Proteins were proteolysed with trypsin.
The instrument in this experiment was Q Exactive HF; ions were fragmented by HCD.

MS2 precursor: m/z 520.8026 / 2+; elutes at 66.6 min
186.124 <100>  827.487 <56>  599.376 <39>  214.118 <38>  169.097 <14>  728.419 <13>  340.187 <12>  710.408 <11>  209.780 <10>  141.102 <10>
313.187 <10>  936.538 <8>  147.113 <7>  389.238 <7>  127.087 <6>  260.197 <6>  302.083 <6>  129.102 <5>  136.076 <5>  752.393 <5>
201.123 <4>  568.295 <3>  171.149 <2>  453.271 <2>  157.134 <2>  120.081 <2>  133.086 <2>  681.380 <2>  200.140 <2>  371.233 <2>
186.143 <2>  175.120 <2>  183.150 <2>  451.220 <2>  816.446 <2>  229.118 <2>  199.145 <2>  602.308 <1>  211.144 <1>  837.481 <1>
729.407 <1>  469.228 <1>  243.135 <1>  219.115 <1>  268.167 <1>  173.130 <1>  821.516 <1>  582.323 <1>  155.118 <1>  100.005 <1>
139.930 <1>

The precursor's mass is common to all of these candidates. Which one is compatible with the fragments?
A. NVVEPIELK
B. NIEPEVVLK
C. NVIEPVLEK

Option: A; peptide: NVVEPIELK.

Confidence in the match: confident
Peak identities:
129.102 y1-H2O
147.113 y1
171.149 internal-VV-CO
183.150 internal-PI-CO
186.124 a2
199.145 internal-VV
201.123 internal-VE-CO
211.144 internal-PI
214.118 b2
229.118 internal-VE
243.135 internal-IE
260.197 y2
313.187 b3
340.187 internal-EPI
371.233 y3-H2O
389.238 y3
453.271 internal-PIEL
469.228 internal-EPIE
599.376 y5
710.408 y6-H2O
728.419 y6
827.487 y7